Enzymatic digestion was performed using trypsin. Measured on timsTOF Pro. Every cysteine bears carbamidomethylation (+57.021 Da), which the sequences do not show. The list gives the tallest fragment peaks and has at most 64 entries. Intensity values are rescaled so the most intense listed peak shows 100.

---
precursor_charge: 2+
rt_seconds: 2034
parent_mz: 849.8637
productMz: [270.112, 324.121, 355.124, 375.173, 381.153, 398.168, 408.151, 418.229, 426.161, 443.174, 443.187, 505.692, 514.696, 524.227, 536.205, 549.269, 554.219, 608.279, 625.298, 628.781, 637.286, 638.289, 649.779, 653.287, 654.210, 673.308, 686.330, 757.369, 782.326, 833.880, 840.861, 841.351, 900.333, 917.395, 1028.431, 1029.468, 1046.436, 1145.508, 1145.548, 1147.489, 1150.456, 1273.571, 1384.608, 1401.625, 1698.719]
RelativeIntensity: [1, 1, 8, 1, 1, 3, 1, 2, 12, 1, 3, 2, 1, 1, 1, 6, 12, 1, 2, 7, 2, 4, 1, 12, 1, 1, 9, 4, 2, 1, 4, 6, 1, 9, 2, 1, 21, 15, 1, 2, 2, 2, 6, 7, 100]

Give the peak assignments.
a3: 270.112
b4: 355.124
a5: 398.168
b5-H2O: 408.151
y4: 418.229
b5: 426.161
b6-H2O: 536.205
y5: 549.269
b6: 554.219
y11^2: 637.286
b7: 653.287
y6: 686.330
y7: 757.369
b8: 782.326
parent-H2O^2: 840.861
parent-NH3^2: 841.351
y8: 917.395
y9-H2O: 1028.431
y9: 1046.436
y10: 1145.508
b11: 1150.456
y11: 1273.571
y13-NH3: 1384.608
y13: 1401.625
parent: 1698.719

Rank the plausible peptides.
(pyro)-QGEGAQVECAHMDGVK
Estimated confidence: 99%

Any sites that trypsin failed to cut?
None.